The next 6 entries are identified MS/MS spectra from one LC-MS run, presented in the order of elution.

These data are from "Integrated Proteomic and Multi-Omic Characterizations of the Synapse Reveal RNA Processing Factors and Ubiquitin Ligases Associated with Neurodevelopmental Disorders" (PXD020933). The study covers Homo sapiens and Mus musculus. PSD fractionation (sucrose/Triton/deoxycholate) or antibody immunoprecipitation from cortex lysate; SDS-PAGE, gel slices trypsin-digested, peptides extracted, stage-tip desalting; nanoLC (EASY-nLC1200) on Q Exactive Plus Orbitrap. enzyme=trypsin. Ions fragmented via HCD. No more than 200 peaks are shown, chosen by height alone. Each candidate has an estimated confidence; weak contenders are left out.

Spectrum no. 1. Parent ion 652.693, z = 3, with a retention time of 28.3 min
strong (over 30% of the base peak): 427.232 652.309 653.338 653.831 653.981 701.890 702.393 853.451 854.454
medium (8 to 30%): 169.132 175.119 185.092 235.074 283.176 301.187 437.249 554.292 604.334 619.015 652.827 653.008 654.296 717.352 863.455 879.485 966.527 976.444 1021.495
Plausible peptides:
1) TPVQQPGPGKIPAQQAGPGK - 90%
Explained intensity: 44%
Taxon: Homo sapiens
Peak assignments: y3-H2O (283.176) | y3 (301.187) | y9^2 (427.232) | int. PGPGK (437.249) | b5 (554.292) | y15^2 (701.890) | y15^2+i (702.393) | y9 (853.451) | y9+i (854.454) | y18^2 (879.485) | y10 (966.527)

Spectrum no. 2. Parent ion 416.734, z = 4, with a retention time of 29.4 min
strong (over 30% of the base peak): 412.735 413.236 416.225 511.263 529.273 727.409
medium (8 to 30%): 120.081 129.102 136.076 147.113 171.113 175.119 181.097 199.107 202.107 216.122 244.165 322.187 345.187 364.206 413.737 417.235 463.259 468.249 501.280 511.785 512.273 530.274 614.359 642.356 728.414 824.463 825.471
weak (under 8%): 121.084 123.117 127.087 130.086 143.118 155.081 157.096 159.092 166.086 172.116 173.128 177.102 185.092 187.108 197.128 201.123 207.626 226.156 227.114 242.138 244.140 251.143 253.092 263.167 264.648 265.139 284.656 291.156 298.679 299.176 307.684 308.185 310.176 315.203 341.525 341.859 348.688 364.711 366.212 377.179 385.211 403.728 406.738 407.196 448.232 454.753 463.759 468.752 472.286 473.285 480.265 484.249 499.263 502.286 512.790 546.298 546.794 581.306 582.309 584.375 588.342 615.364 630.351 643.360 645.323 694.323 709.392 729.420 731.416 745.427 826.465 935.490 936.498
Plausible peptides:
1) SRTPSLPTPPTREPK - 99%
Explained intensity: 68%
Peak assignments: y1-H2O (129.102) | y1-NH3 (130.086) | y1 (147.113) | int. PS-CO (157.096) | int. TP-CO (171.113) | int. TP-CO+i (172.116) | int. SL-CO (173.128) | int. TP-H2O (181.097) | int. PS (185.092) | y3^2 (187.108) | int. TP (199.107) | int. SL (201.123) | y2-H2O (226.156) | b2-NH3 (227.114) | b2 (244.140) | y2 (244.165) | b5^2 (265.139) | y9^3 (341.525) | y9^3+i (341.859) | b3 (345.187) | y6^2 (364.206) | y6^2+i (364.711) | y7-H2O^2 (403.728) | y7^2 (412.735) | y7^2+i (413.236) | y7^2+2i (413.737) | y8^2 (463.259) | y8^2+i (463.759) | int. PTRE (484.249) | a5 (501.280) | a5+i (502.286) | b5-H2O (511.263) | y9^2 (511.785) | b5 (529.273) | b5+i (530.274) | int. PPTRE (581.306) | int. PPTRE+i (582.309) | a6 (614.359) | a6+i (615.364) | y5 (630.351) | b6 (642.356) | b6+i (643.360) | y6-H2O (709.392) | y6 (727.409) | y6+i (728.414) | y6+2i (729.420) | y7 (824.463) | y7+i (825.471)

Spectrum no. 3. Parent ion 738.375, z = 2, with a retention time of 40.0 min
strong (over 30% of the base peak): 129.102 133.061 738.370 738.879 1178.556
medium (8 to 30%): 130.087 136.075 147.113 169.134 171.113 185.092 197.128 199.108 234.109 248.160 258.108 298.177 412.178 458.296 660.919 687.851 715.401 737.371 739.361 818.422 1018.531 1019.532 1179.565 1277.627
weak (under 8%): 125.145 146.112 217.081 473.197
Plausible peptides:
1) TPVC[Carbamidomethyl]SIDGSTPITK - 99%
Explained intensity: 66%
Taxon: Homo sapiens
Peak assignments: y1-H2O (129.102) | y1-NH3 (130.087) | y1 (147.113) | int. PV-CO (169.134) | a2 (171.113) | int. PV (197.128) | b2 (199.108) | y2 (248.160) | b3 (298.177) | y4 (458.296) | y13^2 (687.851) | prec^2 (738.370) | y8 (818.422) | y10 (1018.531) | y10+i (1019.532) | y11 (1178.556) | y11+i (1179.565) | y12 (1277.627)

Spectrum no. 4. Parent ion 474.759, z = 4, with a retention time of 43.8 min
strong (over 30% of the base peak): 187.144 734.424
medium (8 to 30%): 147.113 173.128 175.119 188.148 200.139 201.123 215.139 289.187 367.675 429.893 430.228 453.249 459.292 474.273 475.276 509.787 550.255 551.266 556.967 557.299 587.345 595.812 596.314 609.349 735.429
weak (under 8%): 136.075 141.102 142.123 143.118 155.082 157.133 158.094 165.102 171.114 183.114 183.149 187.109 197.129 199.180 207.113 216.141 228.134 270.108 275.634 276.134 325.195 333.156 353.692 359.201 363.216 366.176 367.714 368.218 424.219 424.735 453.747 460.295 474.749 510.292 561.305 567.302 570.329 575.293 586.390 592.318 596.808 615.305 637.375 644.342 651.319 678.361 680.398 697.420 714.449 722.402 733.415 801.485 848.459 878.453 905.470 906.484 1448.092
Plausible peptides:
1) NIRPAGPGDLGGLKPYDR - 99%
Explained intensity: 33%
Taxon: Homo sapiens
Peak assignments: imm(Y) (136.075) | y1-NH3 (158.094) | y1 (175.119) | a2 (200.139) | b2 (228.134) | int. PGD (270.108) | y4^2 (275.634) | y7^2 (424.735) | y12^3 (429.893) | y12^3+i (430.228) | y8^2 (453.249) | y8^2+i (453.747) | y9^2 (509.787) | y9^2+i (510.292) | y4 (550.255) | y16^3 (556.967) | y16^3+i (557.299) | y10^2 (567.302) | b6-NH3 (592.318) | y11^2 (595.812) | y11^2+i (596.314) | b6 (609.349) | y12^2 (644.342) | y5 (678.361) | b15^2 (722.402) | y7 (848.459) | b9 (878.453) | y8 (905.470)

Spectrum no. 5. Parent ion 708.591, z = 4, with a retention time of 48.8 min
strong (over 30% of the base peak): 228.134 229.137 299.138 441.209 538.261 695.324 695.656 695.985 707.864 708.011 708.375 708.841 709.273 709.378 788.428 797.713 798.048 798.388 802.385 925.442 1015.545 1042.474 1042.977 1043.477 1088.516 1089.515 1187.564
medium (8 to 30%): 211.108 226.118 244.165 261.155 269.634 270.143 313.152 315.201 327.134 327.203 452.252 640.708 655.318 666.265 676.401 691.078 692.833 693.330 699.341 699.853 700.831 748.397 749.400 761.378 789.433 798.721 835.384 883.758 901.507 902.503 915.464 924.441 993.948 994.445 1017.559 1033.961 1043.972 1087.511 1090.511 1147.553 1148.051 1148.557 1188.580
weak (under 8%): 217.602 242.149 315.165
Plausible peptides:
1) APQSGPPLPSSGNEQHSSASIFEHVDR - 90%
Explained intensity: 45%
Taxon: Homo sapiens
Peak assignments: int. PQS (313.152) | b5 (441.209) | b6 (538.261) | y5 (655.318) | y12^2 (692.833) | y12^2+i (693.330) | y19^3 (695.324) | y19^3+i (695.656) | y19^3+2i (695.985) | b8 (748.397) | b8+i (749.400) | y22^3 (797.713) | y22^3+i (798.048) | y22^3+2i (798.388) | y22^3+3i (798.721) | y6 (802.385) | y7 (915.464) | y18^2 (993.948) | y18^2+i (994.445) | y19-NH3^2 (1033.961) | y19^2 (1042.474) | y19^2+i (1042.977) | y19^2+2i (1043.477) | y19^2+3i (1043.972) | y21^2 (1147.553) | y21^2+i (1148.051) | y21^2+2i (1148.557) | y22-NH3^2 (1187.564)

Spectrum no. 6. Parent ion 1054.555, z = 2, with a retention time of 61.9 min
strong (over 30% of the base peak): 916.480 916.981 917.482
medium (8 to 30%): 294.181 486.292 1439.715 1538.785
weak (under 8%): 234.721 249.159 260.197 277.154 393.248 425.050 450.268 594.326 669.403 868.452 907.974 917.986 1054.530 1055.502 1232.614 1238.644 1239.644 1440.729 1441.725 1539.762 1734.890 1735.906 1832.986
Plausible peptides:
1) YLPPVVGGSPAEQVNNPELK - 90%
Explained intensity: 93%
Taxon: Homo sapiens
Peak assignments: a2 (249.159) | y2 (260.197) | b2 (277.154) | int. PPV (294.181) | int. PPVV (393.248) | int. PPVVG (450.268) | y4 (486.292) | b6 (669.403) | y18-NH3^2 (907.974) | y18^2 (916.480) | y18^2+i (916.981) | y18^2+2i (917.482) | y18^2+3i (917.986) | y11 (1238.644) | y11+i (1239.644) | y14 (1439.715) | y14+i (1440.729) | y14+2i (1441.725) | y15 (1538.785) | y17 (1734.890) | y17+i (1735.906)